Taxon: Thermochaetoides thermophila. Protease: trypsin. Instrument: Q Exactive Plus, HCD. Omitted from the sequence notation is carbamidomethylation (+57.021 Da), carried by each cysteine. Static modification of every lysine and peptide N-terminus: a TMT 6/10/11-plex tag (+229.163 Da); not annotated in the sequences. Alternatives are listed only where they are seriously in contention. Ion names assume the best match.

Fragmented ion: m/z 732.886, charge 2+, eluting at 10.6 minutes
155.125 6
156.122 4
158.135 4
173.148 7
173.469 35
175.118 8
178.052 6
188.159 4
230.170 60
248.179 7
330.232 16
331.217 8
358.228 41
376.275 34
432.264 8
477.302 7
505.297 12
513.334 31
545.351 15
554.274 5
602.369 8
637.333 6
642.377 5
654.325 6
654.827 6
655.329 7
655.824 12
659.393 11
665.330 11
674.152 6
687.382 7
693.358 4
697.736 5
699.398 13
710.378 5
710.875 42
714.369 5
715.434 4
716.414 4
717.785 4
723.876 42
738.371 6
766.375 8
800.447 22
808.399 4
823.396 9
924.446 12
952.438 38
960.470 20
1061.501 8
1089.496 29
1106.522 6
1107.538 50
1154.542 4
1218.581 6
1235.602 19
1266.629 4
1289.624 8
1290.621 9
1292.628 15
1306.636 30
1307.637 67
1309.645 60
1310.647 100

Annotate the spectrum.
230.170: whole tag | 1107.538: y7 | 723.876: parent-H2O 2+ | 358.228: b1 | 952.438: b6 | 376.275: y1 | 513.334: y2 | 1089.496: b7 | 800.447: y5 | 960.470: y6 | 330.232: a1 | 699.398: y4 | 924.446: a6 | 505.297: b2 | 665.330: b3 | 823.396: b5 | 766.375: b4 | 1061.501: a7 | 477.302: a2 | 637.333: a3 | 554.274: y7 2+ | 642.377: y3

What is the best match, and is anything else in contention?
- QFCTGEHK	99%